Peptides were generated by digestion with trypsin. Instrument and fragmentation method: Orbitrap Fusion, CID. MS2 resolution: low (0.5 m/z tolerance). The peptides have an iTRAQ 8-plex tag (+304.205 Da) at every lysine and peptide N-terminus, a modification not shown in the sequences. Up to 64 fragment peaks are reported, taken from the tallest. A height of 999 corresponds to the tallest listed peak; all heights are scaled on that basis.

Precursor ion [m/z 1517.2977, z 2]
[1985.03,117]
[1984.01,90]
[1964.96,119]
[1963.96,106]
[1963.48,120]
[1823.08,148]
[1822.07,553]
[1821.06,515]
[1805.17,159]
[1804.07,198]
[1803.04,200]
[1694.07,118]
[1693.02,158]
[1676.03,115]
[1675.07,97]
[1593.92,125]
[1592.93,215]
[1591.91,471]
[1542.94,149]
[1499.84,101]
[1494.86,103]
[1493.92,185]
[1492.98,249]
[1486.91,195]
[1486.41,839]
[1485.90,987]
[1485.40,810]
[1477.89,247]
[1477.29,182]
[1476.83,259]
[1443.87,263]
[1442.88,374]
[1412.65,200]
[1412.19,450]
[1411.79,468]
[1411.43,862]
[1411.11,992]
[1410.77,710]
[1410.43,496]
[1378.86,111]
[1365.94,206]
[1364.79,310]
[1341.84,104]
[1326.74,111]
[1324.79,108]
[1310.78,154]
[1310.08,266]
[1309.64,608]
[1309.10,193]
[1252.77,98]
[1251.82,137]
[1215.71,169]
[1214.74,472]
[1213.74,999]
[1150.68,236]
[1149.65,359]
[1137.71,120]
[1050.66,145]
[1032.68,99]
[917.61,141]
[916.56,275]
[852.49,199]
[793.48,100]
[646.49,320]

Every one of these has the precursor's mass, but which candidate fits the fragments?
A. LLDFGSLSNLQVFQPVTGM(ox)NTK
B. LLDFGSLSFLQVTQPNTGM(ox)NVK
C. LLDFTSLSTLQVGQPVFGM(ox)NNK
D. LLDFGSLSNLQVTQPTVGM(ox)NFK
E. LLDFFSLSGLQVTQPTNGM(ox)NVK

Candidate D.

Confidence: secure, 99%
Peak labels: b3 at 646.49, b4 at 793.48, y5 at 916.56, y5 M+1 at 917.61, b7-18 at 1032.68, b7 at 1050.66, b8 at 1137.71, y8 at 1213.74, y8 M+1 at 1214.74, b9 at 1251.82, b9 M+1 at 1252.77, y9-17 at 1324.79, y9 at 1341.84, b10 at 1364.79, b10 M+1 at 1365.94, y10 at 1442.88, y10 M+1 at 1443.87, b11 at 1492.98, b11 M+1 at 1493.92, b12 at 1591.91, b12 M+1 at 1592.93, b13-18 at 1675.07, b13-17 at 1676.03, b13 at 1693.02, b13 M+1 at 1694.07, b14-18 at 1803.04, b14 at 1821.06, b14 M+1 at 1822.07, y15 at 1984.01, y15 M+1 at 1985.03